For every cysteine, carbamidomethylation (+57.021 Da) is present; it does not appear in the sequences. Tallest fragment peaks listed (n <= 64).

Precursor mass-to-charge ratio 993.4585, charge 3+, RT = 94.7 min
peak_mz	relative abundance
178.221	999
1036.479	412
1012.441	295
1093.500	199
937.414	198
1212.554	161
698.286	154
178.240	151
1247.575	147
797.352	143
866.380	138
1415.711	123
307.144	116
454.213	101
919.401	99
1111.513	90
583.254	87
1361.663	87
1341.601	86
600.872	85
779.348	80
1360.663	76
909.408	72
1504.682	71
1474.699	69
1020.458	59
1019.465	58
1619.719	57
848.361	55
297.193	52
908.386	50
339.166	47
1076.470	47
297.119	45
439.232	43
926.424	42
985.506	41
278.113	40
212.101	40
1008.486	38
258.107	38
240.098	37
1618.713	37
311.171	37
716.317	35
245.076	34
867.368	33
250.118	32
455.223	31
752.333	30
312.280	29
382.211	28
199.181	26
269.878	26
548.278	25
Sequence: [+42.0106]-AGSVNGNHSAVGPGINYETVSQVDEFCK - 99%
Formula: C126H192N36O46S
Theoretical neutral mass: 2977.3512 Da
Error: +0.8 ppm
Share of listed intensity explained: 64%
Bonds covered: 18 of 27
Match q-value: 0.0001
Neutral mass: 2977.354 Da
Explained peaks:
y(2)	307.144
y(3)	454.213
y(4)	583.254
y(5)	698.286
y(6)	797.352
y(8)	1012.441
y(9)	1111.513
y(10)	1212.554
y(11)	1341.601
y(12)	1504.682
y(13)	1618.713
b(3)	258.107
b(8)	779.348
b(9)	866.380
b(10)	937.414
b(11)	1036.479
b(12)	1093.500
b(14)	1247.575
b(15)	1360.663
b(16)	1474.699
y(7)-NH3	908.386
b(3)-H2O	240.098
b(4)-H2O	339.166
b(9)-H2O	848.361
b(10)-H2O	919.401
b(11)-NH3	1019.465
b(12)-NH3	1076.470
a(11)	1008.486
GPG internal	212.101
DE internal	245.076
NY-CO internal	250.118
NY internal	278.113
VGPG internal	311.171
PGIN internal	382.211
b(15) isotope	1361.663
y(13) isotope	1619.719

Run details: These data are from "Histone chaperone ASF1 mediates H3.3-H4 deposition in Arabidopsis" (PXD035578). Species: Arabidopsis thaliana. The sample: strain: Col-0; method: IP-MS, 140 min gradient, Orbitrap. Proteolysis: trypsin. The method of fragmentation was HCD.